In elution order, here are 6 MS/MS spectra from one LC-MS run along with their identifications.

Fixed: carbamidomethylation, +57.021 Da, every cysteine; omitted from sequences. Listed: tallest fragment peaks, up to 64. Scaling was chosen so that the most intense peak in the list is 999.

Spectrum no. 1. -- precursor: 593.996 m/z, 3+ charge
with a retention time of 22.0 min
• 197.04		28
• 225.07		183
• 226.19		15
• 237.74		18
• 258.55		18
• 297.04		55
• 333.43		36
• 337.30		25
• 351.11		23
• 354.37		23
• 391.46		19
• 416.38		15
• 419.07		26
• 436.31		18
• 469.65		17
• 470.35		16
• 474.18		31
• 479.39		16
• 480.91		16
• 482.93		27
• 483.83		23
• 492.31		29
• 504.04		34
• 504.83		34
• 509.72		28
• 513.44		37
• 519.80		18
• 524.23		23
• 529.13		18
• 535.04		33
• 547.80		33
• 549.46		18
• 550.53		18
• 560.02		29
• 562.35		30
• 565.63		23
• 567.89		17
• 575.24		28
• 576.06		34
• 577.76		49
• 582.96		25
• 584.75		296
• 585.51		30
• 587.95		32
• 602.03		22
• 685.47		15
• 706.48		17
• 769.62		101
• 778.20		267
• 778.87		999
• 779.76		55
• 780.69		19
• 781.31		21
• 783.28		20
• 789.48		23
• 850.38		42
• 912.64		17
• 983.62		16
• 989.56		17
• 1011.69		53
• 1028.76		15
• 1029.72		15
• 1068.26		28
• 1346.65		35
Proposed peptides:
1. SHPLTQSGGTVLEGIRK (0.85)
PTMs: none
Bond coverage: 1 of 16
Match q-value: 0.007
From protein: UPF0042 nucleotide-binding protein (C8U37_106123, A0A2T5IME8)
Position in protein: 109-125
Interpreted peaks:
197.04,a2
225.07,b2
524.23,b11-H2O^2+
769.62,y15-H2O^2+
778.87,y15^2+
1011.69,y10-H2O
1346.65,b14-H2O

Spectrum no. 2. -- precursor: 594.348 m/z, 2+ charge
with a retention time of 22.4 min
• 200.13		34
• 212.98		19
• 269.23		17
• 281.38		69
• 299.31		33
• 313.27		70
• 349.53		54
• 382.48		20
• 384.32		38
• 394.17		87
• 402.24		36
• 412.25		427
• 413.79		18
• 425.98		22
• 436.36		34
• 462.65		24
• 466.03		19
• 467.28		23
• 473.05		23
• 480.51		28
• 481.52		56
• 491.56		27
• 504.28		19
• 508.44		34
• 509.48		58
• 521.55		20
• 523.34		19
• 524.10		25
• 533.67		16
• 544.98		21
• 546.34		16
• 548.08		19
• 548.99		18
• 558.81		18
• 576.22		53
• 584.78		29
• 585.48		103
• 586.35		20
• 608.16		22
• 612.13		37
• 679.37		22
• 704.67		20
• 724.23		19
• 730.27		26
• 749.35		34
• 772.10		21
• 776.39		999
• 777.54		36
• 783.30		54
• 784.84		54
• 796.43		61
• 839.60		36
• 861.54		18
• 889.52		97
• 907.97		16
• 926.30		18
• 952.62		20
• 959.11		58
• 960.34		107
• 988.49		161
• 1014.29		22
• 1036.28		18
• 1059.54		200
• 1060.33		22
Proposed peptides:
1. KAVIPAAGFGTR (0.99)
PTMs: none
Bond coverage: 5 of 11
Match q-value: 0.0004
Interpreted peaks:
200.13,b2
299.31,b3
384.32,a4
394.17,b4-H2O
412.25,b4
509.48,b5
585.48,parent-H2O^2+
679.37,y7
776.39,y8
777.54,y8 M+1
889.52,y9
988.49,y10
1059.54,y11

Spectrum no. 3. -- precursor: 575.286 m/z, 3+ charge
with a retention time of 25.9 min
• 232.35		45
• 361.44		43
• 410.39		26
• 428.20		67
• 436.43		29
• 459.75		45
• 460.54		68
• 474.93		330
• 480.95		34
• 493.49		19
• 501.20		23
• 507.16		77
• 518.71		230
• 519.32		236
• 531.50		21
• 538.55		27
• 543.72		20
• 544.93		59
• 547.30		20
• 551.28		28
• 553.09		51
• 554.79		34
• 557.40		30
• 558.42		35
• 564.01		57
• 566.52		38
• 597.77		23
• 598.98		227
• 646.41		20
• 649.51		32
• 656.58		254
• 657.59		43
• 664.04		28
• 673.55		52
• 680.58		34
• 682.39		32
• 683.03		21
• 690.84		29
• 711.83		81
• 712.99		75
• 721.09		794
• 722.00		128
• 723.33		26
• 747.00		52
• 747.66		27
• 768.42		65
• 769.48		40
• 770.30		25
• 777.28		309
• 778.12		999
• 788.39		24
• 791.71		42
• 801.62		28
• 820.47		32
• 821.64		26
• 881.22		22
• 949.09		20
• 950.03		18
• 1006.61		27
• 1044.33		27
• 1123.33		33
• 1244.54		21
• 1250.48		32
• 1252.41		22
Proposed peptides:
1. GILEDYDRCKLEGR (0.99)
PTMs: only the fixed ones
Bond coverage: 8 of 13
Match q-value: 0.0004
From protein: AGCS family alanine or glycine:cation symporter (C8U37_104116, A0A2T5INT9)
Position in protein: 440-453
Interpreted peaks:
459.75,y7^2+
518.71,y12^3+
598.98,y9^2+
656.58,y10^2+
682.39,b11^2+
711.83,y11-H2O^2+
721.09,y11^2+
747.00,b12^2+
777.28,y12^2+
788.39,b7-H2O
1250.48,b10

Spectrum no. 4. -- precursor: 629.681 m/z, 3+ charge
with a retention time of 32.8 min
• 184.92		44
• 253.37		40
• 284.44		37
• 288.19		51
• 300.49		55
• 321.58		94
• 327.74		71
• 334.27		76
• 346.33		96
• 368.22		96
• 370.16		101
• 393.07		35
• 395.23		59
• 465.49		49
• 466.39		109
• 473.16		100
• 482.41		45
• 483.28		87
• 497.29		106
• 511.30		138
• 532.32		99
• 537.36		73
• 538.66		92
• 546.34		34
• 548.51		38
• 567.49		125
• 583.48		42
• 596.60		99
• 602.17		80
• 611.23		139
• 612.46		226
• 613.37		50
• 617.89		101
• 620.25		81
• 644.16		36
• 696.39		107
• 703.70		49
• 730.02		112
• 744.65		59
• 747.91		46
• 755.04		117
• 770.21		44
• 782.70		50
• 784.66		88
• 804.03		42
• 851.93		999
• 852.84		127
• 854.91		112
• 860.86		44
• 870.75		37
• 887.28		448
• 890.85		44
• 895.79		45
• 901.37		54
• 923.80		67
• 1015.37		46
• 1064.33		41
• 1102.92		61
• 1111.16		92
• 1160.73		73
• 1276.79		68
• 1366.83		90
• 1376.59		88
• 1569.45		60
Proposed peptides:
1. LAGGVNVLVETAPEKDFK (0.90)
PTMs: none
Bond coverage: 6 of 17
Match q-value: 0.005
From protein: Aminotransferase (C8U37_10782, A0A2T5ILL0)
Position in protein: 135-152
Interpreted peaks:
370.16,a5
497.29,y13^3+
537.36,y4
611.23,b7 or b13^2+
696.39,a8
851.93,y16^2+
887.28,y17^2+
1064.33,y9
1276.79,y11

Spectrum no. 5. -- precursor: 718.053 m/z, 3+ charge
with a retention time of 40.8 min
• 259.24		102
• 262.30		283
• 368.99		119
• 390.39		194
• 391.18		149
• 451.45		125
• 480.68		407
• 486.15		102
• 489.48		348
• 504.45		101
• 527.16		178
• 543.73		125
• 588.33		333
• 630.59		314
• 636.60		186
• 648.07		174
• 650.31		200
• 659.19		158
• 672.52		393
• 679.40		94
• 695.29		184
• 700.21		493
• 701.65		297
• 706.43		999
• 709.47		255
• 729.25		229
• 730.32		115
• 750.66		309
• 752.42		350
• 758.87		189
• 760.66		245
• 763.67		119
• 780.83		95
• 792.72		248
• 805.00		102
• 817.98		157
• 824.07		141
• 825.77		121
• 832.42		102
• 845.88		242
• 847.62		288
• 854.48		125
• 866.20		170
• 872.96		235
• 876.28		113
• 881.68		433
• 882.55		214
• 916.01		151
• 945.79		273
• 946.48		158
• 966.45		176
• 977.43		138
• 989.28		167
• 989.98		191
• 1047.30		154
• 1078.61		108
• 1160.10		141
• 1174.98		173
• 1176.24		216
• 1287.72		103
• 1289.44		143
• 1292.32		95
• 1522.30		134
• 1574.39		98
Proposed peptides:
1. GFIKPGLTTMEINNFVQSR (0.90)
PTMs: none
Bond coverage: 8 of 18
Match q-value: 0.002
From protein: Methionine aminopeptidase (map, A0A2T5IQC2)
Position in protein: 29-47
Interpreted peaks:
262.30,y2
390.39,y3
489.48,y4
588.33,b11^2+
636.60,y5
650.31,y17^3+
750.66,y6
847.62,y7-NH3
946.48,b17^2+
977.43,y8
989.98,b18^2+

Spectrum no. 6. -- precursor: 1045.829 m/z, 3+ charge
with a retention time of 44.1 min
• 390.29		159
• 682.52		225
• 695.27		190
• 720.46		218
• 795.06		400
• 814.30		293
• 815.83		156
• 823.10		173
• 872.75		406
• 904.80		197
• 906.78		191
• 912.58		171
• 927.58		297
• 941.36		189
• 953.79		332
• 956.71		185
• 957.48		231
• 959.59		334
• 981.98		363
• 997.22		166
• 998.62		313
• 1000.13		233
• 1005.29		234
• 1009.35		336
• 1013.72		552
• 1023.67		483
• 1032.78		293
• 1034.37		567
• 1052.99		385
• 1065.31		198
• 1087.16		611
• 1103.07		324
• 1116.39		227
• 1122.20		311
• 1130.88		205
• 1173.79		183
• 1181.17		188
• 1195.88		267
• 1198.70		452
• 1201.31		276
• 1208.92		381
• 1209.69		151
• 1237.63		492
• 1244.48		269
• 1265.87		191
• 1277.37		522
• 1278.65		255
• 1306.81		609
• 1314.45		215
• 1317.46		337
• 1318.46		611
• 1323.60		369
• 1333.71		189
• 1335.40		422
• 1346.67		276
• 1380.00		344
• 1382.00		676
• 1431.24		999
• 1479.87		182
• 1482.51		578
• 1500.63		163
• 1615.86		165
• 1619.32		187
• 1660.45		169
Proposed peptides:
1. ATAFVYSGQGAQYFGM[+15.9949]GQELYNEYAVVR (0.90)
PTMs: oxidation on M16
Bond coverage: 9 of 27
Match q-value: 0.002
From protein: Malonyl CoA-acyl carrier protein transacylase (C8U37_10976, A0A2T5IKG3)
Position in protein: 2-29
Interpreted peaks:
823.10,y14^2+
941.36,b18^2+
1005.29,b19^2+
1013.72,y8
1052.99,b20-H2O^2+
1198.70,y21^2+
1323.60,y23^2+
1346.67,b24^2+
1382.00,b25^2+
1482.51,y26^2+

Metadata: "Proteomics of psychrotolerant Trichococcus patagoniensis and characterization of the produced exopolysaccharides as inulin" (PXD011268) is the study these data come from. The sample was prepared from Trichococcus patagoniensis. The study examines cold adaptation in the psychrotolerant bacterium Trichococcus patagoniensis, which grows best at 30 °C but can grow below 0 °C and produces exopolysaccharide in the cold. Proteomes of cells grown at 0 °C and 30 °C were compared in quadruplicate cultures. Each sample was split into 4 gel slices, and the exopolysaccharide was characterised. The sample: strain: DSM 18806T; material: cells; treatment: growth at 30 °C; extract: French press lysate, in-gel tryptic digest; fraction: gel slice c. Peptides were produced with trypsin as the protease. Acquisition: CID on LTQ Orbitrap. Fragments were measured at unit resolution, so match them within 0.5 m/z.